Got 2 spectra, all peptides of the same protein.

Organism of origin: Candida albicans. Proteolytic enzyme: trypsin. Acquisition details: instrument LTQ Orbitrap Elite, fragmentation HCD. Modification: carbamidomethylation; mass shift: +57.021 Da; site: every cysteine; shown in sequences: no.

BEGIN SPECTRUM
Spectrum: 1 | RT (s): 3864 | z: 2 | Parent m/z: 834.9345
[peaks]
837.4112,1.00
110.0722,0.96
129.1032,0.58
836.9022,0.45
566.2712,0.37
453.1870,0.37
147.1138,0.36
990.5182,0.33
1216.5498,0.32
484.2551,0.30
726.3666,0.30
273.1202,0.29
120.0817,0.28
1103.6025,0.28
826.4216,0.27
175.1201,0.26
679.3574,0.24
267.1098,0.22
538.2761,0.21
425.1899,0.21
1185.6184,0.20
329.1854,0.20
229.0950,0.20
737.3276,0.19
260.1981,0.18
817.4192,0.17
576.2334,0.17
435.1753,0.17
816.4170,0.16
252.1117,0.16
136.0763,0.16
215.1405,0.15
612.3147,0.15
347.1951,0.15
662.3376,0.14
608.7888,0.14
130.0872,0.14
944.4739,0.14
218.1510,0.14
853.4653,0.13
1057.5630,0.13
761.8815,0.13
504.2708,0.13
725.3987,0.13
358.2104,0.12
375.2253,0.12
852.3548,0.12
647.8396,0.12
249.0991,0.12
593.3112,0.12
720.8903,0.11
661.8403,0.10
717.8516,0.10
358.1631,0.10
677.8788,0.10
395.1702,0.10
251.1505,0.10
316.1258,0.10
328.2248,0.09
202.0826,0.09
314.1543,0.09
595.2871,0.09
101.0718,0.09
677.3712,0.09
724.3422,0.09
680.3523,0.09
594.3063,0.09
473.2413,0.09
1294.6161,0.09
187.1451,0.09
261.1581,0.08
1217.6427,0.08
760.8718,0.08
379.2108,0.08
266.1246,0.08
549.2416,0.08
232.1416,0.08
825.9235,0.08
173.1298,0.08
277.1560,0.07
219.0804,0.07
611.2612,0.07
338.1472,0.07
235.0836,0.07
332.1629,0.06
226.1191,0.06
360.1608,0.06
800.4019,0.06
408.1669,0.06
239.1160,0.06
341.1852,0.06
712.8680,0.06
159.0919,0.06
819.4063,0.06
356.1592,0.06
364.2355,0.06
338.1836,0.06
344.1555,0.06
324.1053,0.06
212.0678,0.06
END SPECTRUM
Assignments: 110.07 is immonium H, 129.10 is y1-H2O, 566.27 is b5, 453.19 is b4, 147.11 is y1, 990.52 is y8, 484.26 is y4, 726.37 is b12^2, 1103.60 is y9, 826.42 is precursor-NH3^2, 679.36 is b6, 267.11 is internal HE, 538.28 is a5, 425.19 is a4, 1185.62 is b10, 329.19 is y3-H2O, 229.10 is b2, 817.42 is b7 isotope, 435.18 is b4-H2O, 816.42 is b7, 612.31 is y5, 347.20 is y3, 662.34 is b11^2 isotope, 130.09 is y1-NH3, 944.47 is b8, 218.15 is y2, 853.47 is y7, 1057.56 is b9, 761.88 is b13^2, 725.40 is y6, 249.10 is internal HE-H2O, 593.31 is b10^2, 720.89 is y12^2, 661.84 is b11^2, 717.85 is b12-NH3^2, 677.88 is y11^2 isotope, 395.17 is internal QHE, 251.15 is internal HL, 316.13 is b3, 202.08 is internal NS, 595.29 is y5-NH3, 101.07 is immonium Q, 677.37 is y11^2, 594.31 is y5-H2O, 379.21 is internal LHQ, 266.12 is internal HQ, 549.24 is b5-NH3, 825.92 is precursor-H2O^2, 338.15 is internal HEA, 239.12 is internal HE-CO, 364.24 is internal HLL, 338.18 is internal SHL, 212.07 is b2-NH3
Interpretation: NNSHLLHQIQHEAK, high, 99%

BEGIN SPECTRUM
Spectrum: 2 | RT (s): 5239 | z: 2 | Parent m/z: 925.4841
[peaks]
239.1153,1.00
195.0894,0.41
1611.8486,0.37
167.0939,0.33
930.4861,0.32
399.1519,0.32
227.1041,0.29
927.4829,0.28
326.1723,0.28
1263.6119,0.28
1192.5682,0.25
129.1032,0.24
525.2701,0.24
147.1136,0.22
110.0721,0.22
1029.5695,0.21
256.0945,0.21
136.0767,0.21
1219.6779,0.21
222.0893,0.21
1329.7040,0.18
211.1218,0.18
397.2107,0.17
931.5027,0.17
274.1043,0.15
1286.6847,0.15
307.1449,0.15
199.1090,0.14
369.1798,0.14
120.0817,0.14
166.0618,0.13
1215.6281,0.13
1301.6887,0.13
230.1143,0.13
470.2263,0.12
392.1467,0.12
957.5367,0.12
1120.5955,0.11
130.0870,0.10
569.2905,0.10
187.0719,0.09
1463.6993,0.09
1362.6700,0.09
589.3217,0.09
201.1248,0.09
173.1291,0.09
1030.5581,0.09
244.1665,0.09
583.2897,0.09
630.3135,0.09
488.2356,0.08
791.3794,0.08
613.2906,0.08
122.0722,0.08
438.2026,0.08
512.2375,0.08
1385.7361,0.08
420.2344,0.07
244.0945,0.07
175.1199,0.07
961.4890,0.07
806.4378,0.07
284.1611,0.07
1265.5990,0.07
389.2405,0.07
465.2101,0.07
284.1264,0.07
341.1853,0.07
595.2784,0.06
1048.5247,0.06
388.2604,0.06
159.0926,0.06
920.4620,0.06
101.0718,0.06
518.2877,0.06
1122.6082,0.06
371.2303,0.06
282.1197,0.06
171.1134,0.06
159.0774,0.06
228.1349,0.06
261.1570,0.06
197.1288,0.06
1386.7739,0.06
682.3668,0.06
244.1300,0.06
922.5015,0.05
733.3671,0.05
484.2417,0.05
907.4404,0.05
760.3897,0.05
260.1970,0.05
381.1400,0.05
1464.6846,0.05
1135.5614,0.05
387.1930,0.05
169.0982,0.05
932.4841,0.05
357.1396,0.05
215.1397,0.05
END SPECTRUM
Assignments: 239.12 is b2, 1611.85 is y14, 930.49 is y8, 326.17 is internal PEV, 129.10 is y1-H2O, 147.11 is y1, 110.07 is immonium H, 1029.57 is y9, 211.12 is a2, 397.21 is internal PEVA, 1286.68 is y11, 1215.63 is y10, 130.09 is y1-NH3, 583.29 is internal PEVAW, 1385.74 is y12, 806.44 is y14^2, 465.21 is b4, 388.26 is y3, 159.09 is immonium W, 920.46 is b8, 101.07 is immonium Q, 371.23 is y3-NH3, 760.39 is y6, 260.20 is y2
Interpretation: THPEVAWVGLNEEQLK, high, 99%

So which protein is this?
Dihydrolipoyl dehydrogenase (LPD1, Q59RQ6).

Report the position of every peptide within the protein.
NNSHLLHQIQHEAK (77-90), THPEVAWVGLNEEQLK (378-393).

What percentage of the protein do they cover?
6% coverage, from 30 of 491 residues.